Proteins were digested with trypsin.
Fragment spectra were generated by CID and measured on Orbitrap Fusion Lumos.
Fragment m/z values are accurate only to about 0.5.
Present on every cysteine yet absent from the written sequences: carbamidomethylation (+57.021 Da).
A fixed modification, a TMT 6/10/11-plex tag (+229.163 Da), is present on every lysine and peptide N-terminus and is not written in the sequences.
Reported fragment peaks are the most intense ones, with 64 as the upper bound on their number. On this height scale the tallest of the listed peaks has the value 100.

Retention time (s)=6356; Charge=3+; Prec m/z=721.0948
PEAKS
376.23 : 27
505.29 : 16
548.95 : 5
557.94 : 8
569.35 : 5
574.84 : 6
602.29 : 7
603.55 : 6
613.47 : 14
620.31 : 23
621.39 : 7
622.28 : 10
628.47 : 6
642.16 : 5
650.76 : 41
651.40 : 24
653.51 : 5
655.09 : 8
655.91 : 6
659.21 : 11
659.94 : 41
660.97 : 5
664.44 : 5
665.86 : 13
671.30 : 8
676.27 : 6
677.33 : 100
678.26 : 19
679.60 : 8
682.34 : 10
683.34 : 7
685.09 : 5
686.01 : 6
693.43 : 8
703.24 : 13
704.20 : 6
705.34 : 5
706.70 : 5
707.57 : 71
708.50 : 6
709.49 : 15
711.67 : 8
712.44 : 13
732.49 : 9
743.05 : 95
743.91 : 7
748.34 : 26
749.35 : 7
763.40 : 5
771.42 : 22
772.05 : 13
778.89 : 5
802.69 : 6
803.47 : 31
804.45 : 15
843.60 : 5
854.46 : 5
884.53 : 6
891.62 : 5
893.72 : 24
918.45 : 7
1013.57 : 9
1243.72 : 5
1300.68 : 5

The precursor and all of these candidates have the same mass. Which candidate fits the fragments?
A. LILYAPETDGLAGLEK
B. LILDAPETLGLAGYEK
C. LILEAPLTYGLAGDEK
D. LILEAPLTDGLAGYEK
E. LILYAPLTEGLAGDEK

Answer: E
Matching the b and y ions to the spectrum gives 6 for A, 5 for B, 10 for C, 4 for D and 14 for E.

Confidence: 0.99
Assignments:
- y1, 376.23
- y2, 505.29
- y3, 620.31
- y4, 677.33
- y5, 748.34
- y7, 918.45
- y9^2, 574.84
- b3, 569.35
- b4, 732.49
- b5, 803.47
- b7, 1013.57
- b8^2, 557.94
- b9, 1243.72
- b10, 1300.68
- b10^2, 650.76
- b11^2, 707.57
- b12^2, 743.05
- b13^2, 771.42
- b15^2, 893.72
- y3-18, 602.29
- b8-18^2, 548.95
- b9-18^2, 613.47
- b15-18^2, 884.53
- b9^2 or y10-18^2, 622.28
- y3+i, 621.39
- y4+i, 678.26
- y5+i, 749.35
- b5+i, 804.45